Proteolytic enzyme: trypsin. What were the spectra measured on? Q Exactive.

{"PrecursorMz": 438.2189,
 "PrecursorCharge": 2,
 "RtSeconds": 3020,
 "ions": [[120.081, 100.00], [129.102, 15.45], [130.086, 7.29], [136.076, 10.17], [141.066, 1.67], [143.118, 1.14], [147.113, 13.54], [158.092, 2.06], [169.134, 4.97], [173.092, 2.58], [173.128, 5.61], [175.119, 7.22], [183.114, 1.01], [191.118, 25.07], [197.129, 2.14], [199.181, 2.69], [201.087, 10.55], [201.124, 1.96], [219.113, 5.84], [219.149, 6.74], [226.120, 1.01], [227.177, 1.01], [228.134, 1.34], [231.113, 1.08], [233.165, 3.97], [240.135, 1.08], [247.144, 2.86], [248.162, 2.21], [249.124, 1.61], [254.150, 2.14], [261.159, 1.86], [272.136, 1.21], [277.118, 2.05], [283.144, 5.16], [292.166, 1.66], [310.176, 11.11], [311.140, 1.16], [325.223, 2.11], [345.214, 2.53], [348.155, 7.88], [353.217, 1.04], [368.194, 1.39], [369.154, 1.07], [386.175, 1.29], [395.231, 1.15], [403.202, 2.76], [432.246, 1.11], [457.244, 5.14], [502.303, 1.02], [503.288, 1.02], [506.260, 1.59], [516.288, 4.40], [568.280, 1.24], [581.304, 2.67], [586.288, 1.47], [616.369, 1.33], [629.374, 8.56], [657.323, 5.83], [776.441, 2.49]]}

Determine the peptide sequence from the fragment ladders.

Precursor neutral mass is 874.423 Da (m/z 438.2189, charge state 2+).

y series, read from the C-terminus, beginning at water plus a proton (19.018):
y1 147.113: +128.095 = K
y2 310.176: +163.063 = Y
y3 457.244: +147.068 = F
y4 586.288: +129.044 = E
y5 657.323: +71.035 = A
Remaining mass between the last y ion and MH+: 218.11 = a gap that fits A + F (order open)

Partial sequence: [218.11 Da]AEFYK.

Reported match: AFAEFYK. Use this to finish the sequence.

The gap of 218.11 is AF, calculated 218.106.
The whole peptide comes to 874.423 Da, against 874.423 measured.

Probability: 0.99
Fragment matches: 120.081: Imm-F, 129.102: y1-H2O, 130.086: y1-NH3, 136.076: Imm-Y, 147.113: y1, 173.092: internal AE-CO, 191.118: a2, 201.087: internal AE, 219.113: b2, 249.124: internal EF-CO, 272.136: b3-H2O, 277.118: internal EF, 283.144: internal FY-CO, 292.166: y2-H2O, 310.176: y2, 311.140: internal FY, 348.155: internal FAE, 457.244: y3, 568.280: y4-H2O, 586.288: y4, 657.323: y5